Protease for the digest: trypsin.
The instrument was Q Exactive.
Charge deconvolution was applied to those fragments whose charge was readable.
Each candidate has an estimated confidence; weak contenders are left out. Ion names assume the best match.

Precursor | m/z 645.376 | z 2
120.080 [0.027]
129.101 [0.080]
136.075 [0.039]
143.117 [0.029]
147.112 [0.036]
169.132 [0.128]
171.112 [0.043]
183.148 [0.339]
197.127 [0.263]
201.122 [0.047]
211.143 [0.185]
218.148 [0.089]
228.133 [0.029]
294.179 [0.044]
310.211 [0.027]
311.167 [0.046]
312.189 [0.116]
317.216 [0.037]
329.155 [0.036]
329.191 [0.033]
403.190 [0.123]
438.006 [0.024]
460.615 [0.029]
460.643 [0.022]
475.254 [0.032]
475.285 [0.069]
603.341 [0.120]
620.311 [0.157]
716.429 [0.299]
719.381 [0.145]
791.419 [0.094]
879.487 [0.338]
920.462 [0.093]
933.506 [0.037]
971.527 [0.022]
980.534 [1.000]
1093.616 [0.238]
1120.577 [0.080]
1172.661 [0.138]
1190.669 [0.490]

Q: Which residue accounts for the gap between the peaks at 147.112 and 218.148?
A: The step is 71.036; alanine (A) has residue mass 71.037 and matches it.

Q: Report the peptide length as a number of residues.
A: 12 residues long.

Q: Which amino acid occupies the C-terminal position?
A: K, that is, lysine.

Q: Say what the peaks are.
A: [(147.112, "y1"), (218.148, "y2"), (317.216, "y3"), (475.285, "y5"), (603.341, "y6"), (716.429, "y7"), (879.487, "y8"), (980.534, "y9"), (1093.616, "y10"), (1190.669, "y11"), (197.127, "b2"), (310.211, "b3"), (129.101, "y1-H2O"), (201.122, "y2-NH3"), (1172.661, "y11-H2O"), (169.132, "a2"), (143.117, "internal AV-CO"), (171.112, "internal AV"), (183.148, "internal PI-CO"), (211.143, "internal PI"), (294.179, "internal PIT-H2O"), (312.189, "internal PIT"), (475.254, "internal PITY"), (136.075, "Y immonium")]

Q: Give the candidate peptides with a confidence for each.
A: VPITYLQSAVAK
P(correct): 0.99

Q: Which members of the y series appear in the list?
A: y1, y2, y3, y5, y6, y7, y8, y9, y10 and y11.

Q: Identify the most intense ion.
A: At m/z 980.534 the ion is y9, which denotes the last 9 residues (TYLQSAVAK), charge 1+.